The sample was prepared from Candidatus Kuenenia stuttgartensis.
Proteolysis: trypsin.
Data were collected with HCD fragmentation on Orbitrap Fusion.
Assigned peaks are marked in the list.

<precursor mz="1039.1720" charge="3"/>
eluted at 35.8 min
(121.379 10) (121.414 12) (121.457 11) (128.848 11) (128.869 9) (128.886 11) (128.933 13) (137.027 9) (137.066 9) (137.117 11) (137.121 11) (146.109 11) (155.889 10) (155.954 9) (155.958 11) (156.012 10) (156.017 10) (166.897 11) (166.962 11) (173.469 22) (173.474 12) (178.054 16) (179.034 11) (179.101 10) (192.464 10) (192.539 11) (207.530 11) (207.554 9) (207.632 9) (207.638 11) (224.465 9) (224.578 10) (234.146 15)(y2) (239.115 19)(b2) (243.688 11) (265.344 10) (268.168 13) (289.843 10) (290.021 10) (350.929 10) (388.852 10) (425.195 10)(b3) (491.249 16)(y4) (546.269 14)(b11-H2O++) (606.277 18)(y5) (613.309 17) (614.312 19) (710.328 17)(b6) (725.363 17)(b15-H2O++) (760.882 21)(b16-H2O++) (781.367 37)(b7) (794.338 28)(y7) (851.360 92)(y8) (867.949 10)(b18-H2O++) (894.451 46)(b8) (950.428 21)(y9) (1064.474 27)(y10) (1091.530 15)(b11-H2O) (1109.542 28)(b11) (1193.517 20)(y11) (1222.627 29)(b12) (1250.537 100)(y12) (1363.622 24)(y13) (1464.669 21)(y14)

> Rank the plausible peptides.
THWDGLAIGSAISGTALTIGENVGGMDEQSK
Match confidence: high

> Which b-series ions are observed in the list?
b2, b3, b6, b7, b8, b11 and b12.

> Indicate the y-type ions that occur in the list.
y2, y4, y5, y7, y8, y9, y10, y11, y12, y13 and y14.